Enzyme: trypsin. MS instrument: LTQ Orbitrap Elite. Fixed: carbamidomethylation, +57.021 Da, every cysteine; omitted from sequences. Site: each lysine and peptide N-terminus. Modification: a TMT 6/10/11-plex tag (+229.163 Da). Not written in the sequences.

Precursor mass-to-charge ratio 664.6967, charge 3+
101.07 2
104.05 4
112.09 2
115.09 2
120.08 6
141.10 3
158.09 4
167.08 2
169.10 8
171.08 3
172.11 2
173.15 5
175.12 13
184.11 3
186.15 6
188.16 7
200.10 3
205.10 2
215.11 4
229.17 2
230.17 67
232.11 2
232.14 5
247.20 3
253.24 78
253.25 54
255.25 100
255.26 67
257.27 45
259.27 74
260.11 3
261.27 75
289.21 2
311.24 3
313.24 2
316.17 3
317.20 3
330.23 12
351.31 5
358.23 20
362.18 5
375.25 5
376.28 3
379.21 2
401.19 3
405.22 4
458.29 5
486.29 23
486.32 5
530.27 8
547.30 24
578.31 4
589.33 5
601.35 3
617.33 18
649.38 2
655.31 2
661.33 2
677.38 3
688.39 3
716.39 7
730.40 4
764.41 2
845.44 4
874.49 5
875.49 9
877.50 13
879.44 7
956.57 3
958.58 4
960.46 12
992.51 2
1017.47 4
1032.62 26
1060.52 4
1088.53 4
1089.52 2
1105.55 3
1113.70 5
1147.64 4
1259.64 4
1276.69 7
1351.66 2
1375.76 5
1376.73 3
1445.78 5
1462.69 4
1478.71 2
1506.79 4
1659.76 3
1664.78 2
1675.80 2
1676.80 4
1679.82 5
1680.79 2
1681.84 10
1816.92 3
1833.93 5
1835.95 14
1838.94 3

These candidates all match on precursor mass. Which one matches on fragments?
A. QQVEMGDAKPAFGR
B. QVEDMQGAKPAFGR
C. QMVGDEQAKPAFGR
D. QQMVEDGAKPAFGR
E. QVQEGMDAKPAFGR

QQMVEDGAKPAFGR, option D. The number of matched b and y ions is 12 for A, 10 for B, 8 for C, 18 for D and 8 for E.

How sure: 0.99
Assigned peaks:
175.12,y1+ +R
232.14,y2+ +G
379.21,y3+ +F
547.30,y5+ +PA
1032.62,y8+ +GAK
1147.64,y9+ +D
1276.69,y10+ +E
1375.76,y11+ +V
1506.79,y12+ +M
358.23,b1+ +Q
486.29,b2+ +Q
617.33,b3+ +M
716.39,b4+ +V
845.44,b5+ +E
960.46,b6+ +D
1017.47,b7+ +G
1088.53,b8+ +A
1445.78,b9+ +K
158.09,y1-NH3+
215.11,y2-NH3+
362.18,y3-NH3+
530.27,y5-NH3+
1259.64,y10-NH3+
330.23,a1+
458.29,a2+
589.33,a3+
316.17,internal PAF
486.32,internal GAK
601.35,internal DGAK
101.07,imm. Q
104.05,imm. M
112.09,imm. R-NH3
120.08,imm. F
230.17,cleaved tag